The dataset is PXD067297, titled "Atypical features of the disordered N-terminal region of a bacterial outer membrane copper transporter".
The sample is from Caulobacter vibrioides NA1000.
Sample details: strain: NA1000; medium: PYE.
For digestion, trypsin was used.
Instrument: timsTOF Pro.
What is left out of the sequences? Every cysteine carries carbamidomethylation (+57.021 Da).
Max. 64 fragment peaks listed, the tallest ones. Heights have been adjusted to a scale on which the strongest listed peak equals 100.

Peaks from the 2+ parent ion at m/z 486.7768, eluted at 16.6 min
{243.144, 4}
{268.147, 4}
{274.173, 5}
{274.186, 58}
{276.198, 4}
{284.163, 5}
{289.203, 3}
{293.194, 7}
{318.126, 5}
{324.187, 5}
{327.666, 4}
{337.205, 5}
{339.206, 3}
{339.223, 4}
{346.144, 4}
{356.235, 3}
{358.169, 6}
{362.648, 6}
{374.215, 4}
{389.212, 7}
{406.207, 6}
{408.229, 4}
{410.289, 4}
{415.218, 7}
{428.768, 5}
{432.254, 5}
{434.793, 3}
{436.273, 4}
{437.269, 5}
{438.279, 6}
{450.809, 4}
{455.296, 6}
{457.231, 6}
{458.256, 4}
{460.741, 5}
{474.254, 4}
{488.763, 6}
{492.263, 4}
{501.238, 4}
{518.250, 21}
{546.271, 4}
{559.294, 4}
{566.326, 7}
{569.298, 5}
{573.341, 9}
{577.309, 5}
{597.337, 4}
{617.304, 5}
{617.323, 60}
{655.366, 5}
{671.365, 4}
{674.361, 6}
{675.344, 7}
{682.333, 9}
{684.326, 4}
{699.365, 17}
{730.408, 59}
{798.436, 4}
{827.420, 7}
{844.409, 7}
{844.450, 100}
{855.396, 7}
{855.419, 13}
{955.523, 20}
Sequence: KNLVEDVR (99%)
Modifications: none
Elemental formula: C41H73N13O14
Precursor mass error: -1.0 ppm
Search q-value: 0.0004
Protein: Protein translocase subunit SecD (secD, A0A0H3C9Q4)
Precursor neutral mass: 971.539 Da
Termini: one end was not made by the enzyme
Residues whose order the peaks leave open: none
Annotation:
844.450  y7
617.323  y5
730.408  y6
274.186  y2
518.250  y4
699.365  b6
682.333  b6-NH3
566.326  b5-H2O
827.420  y7-NH3
389.212  y3
455.296  b4
457.231  int(LVED)
284.163  b5-NH3^2
798.436  b7
243.144  b2
339.206  b3-NH3